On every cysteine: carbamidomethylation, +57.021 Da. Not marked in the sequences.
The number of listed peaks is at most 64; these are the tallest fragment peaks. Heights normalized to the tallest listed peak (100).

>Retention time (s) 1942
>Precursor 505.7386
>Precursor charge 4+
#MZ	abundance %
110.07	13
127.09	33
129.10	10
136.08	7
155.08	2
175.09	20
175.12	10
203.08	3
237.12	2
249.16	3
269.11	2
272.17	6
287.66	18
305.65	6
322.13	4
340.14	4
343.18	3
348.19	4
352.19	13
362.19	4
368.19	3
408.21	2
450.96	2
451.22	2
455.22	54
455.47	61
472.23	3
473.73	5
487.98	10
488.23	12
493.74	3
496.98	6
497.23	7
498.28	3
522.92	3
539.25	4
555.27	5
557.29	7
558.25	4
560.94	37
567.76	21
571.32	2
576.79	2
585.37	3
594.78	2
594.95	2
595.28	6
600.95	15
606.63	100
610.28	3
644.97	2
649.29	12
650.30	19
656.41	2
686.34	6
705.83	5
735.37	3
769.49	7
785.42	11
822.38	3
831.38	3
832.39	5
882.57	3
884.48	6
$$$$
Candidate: AMHNRLYGMNEEGWRR 99%
Calculated monoisotopic mass: 2018.9316 Da
Mass error: -3.1 ppm
Matched intensity: 74%
Bond coverage: 13 of 15
Species: Homo sapiens
Precursor neutral mass: 2018.925 Da
Order taken from the database: G13-R15
Fragment annotation: 110.07: immonium H | 136.08: immonium Y | 175.09: a2 | 175.12: y1 | 203.08: b2 | 269.11: internal-MH | 287.66: y4^2 | 305.65: b5^2 | 322.13: b3-H2O | 340.14: b3 | 343.18: y5-H2O^2 | 352.19: y5^2 | 362.19: b6^2 | 408.21: internal-HNR | 455.22: y14^4 | 455.47: y14^4 isotope | 472.23: b8^2 | 473.73: y7^2 | 487.98: y15^4 | 488.23: y15^4 isotope | 522.92: y12^3 | 539.25: y8^2 | 557.29: y4-NH3 | 560.94: y13^3 | 567.76: y9^2 | 594.78: b10^2 | 606.63: y14^3 | 610.28: b5 | 649.29: y10^2 | 650.30: y15^3 | 686.34: y5-NH3 | 705.83: y11^2

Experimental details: The sample analysed here came from Homo sapiens. Protease used: trypsin. Ions fragmented via HCD.